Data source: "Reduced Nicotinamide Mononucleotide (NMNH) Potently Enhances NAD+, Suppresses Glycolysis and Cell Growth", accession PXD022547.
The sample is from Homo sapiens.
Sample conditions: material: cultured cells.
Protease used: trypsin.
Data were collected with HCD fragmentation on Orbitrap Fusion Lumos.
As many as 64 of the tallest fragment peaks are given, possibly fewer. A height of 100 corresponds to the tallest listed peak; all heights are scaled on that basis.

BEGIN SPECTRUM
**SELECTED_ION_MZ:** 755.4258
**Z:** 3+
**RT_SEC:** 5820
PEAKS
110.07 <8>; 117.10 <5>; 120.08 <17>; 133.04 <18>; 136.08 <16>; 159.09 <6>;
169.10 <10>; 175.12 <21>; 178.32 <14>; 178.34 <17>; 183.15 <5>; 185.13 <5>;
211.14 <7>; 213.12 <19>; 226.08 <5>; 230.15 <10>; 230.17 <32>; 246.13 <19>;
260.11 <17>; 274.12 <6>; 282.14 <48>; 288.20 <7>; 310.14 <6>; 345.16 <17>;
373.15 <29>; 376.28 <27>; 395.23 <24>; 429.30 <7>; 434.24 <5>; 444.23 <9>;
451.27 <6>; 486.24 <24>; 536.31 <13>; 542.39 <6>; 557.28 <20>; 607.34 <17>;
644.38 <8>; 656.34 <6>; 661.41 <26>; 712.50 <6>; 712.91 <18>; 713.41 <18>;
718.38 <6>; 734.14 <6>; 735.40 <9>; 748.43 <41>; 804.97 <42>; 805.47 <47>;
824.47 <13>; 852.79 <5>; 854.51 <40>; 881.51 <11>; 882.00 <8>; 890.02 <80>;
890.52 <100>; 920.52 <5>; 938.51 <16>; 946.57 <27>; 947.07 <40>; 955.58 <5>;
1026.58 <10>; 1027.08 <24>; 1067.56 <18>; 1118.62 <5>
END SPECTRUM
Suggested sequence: [+42.0106]-AVC[+57.0215]IAVIAK[+229.1629]ENYPLYIR
Chance of being right: 99%
PTMs: acetylation on the N-terminus, carbamidomethylation on C3 and a TMT 6/10/11-plex tag on K9
Chemical formula: C102[13C]4H171N24[15N]O27S
Calculated mass: 2263.2602 Da
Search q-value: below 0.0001
Protein match: Trafficking protein particle complex subunit 2-like protein (TRAPPC2L, Q9UL33)
Organism: Homo sapiens
Neutral mass: 2263.256 Da
Interpreted peaks: 890.52: y13++ isotope; 890.02: y13++; 805.47: y11++ isotope; 804.97: y11++; 748.43: y10++; 854.51: y12++; 947.07: y14++ isotope; 230.17: whole tag; 373.15: b3+; 946.57: y14++; 661.41: y5+; 486.24: b4+; 1027.08: y15++ isotope; 175.12: y1+; 557.28: b5+; 246.13: int. C[+57.0215]I-CO; 213.12: b2+; 713.41: y9++ isotope; 133.04: C(cam) immonium; 712.91: y9++; 1067.56: y8+; 345.16: a3+; 260.11: int. VC[+57.0215]; 938.51: y7+; 136.08: Y immonium; 824.47: y6+; 881.51: y13-NH3++; 1026.58: y15++; 444.23: int. VC[+57.0215]IA; 644.38: y5-NH3+; 288.20: y2+; 211.14: int. PL; 429.30: int. AK[+229.1629]; 542.39: int. IAK[+229.1629]; 274.12: int. C[+57.0215]I; 656.34: b6+; 451.27: y3+; 185.13: a2+; 434.24: y3-NH3+; 183.15: int. PL-CO